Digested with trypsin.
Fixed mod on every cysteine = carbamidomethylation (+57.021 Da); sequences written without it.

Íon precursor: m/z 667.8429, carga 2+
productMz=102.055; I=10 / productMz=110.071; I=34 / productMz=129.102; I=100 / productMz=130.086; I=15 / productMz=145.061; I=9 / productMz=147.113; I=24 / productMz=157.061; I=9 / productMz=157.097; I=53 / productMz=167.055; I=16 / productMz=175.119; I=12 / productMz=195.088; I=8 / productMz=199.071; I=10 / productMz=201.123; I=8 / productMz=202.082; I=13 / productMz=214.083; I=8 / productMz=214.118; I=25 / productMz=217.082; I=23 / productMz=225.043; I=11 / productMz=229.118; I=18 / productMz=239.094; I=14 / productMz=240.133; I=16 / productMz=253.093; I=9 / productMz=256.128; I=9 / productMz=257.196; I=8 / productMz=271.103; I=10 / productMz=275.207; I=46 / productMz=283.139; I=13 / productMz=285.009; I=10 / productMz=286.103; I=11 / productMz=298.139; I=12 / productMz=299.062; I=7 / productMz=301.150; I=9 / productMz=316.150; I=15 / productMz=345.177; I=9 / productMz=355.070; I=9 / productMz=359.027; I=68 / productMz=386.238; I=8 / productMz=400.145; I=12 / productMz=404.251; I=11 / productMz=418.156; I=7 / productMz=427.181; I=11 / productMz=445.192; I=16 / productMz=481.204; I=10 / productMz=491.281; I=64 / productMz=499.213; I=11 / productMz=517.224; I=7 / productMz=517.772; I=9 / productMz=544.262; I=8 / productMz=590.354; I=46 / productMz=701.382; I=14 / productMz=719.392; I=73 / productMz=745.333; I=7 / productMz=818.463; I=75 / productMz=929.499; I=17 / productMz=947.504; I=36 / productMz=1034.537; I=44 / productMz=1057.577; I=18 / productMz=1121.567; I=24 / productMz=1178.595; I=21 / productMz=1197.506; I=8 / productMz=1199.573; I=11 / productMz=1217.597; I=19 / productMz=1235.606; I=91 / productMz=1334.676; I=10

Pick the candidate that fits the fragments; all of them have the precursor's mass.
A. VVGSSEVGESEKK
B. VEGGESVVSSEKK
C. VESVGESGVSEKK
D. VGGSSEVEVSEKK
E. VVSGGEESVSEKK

Pick D, VGGSSEVEVSEKK.

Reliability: 99%
Peak identities: a2 at 129.102, y12 at 1235.606, y7 at 818.463, y6 at 719.392, y4 at 491.281, b2 at 157.097, y5 at 590.354, y2 at 275.207, y9 at 1034.537, y8 at 947.504, b3 at 214.118, y1 at 147.113, y10 at 1121.567, SE internal at 217.082, y11 at 1178.595, y12-H2O at 1217.597, EV internal at 229.118, y8-H2O at 929.499, SEVE internal at 445.192, y1-NH3 at 130.086, SEV internal at 316.150, y6-H2O at 701.382, b4-H2O at 283.139, GGS internal at 202.082, SEV-H2O internal at 298.139, b6-H2O at 499.213, y3 at 404.251, parent at 1334.676, SE-H2O internal at 199.071, immonium E at 102.055, GS internal at 145.061, SEK internal at 345.177, b4 at 301.150, y9²⁺ at 517.772, EV-CO internal at 201.123, y2-H2O at 257.196, y3-H2O at 386.238, b8 at 745.333, b6 at 517.224